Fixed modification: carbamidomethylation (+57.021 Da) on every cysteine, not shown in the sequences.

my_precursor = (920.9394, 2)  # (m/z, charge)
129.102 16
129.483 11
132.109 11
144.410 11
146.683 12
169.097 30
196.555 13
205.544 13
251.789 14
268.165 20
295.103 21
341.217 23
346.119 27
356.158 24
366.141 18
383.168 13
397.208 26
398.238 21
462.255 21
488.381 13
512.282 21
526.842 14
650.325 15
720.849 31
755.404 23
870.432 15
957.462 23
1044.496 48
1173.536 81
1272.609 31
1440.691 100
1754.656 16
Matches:
1. AANGSPAVESSDATANGPPK (confidence 99%)
Mods: none
Formula: C75H121N23O31
Theoretical neutral mass: 1839.8599 Da
Error: +2.4 ppm
Share of listed intensity explained: 72%
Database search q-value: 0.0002
Source protein: Valine--tRNA ligase (VARS1, A0A671YKS2)
Residues: 220-239
Species: Sparus aurata
Measured neutral mass: 1839.864 Da
Ions assigned: y1-H2O (129.10), int(PA) (169.10), int(PAV) (268.17), y3 (341.22), int(NGSP) (356.16), b5-H2O (383.17), int(PAVE) (397.21), y4 (398.24), y5 (512.28), b8-H2O (650.33), y15^2+ (720.85), y8 (755.40), y9 (870.43), y10 (957.46), y11 (1044.50), y12 (1173.54), y13 (1272.61), y15 (1440.69)

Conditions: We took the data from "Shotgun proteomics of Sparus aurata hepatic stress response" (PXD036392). Sample organism: Sparus aurata. Sample details: material: liver; trial: net handling; time: 45 days. Digestion enzyme: trypsin. Run on Q Exactive.